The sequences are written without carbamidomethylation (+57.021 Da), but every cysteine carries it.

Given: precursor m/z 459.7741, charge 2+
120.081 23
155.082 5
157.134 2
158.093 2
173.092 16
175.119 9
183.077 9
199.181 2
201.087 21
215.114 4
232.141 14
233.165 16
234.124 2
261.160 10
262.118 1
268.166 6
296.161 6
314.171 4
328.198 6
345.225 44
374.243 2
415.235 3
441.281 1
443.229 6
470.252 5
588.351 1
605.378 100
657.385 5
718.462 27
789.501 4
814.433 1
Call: EAIFIIGR
ID confidence: 99%
Modified residues: none
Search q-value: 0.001
Matched peaks: 120.081 immonium F; 158.093 y1-17; 173.092 a2; 175.119 y1; 183.077 b2-18; 201.087 b2; 215.114 y2-17; 232.141 y2; 233.165 IF-28 internal; 261.160 IF internal; 296.161 b3-18; 314.171 b3; 328.198 y3-17; 345.225 y3; 374.243 IFI internal; 441.281 y4-17; 443.229 b4-18; 588.351 y5-17; 605.378 y5; 718.462 y6; 789.501 y7

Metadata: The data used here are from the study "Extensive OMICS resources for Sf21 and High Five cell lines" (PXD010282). Species listed for the study: Spodoptera frugiperda and Trichoplusia ni. Sample details: strain: High Five; material: cells; extract: tryptic peptides, high pH reversed-phase prefractionated; method: MaxQuant Andromeda peak list, HCD FTMS. The protein sample was treated with trypsin for digestion. Processing: isotope clusters collapsed and converted to charge 1; other peaks left as measured.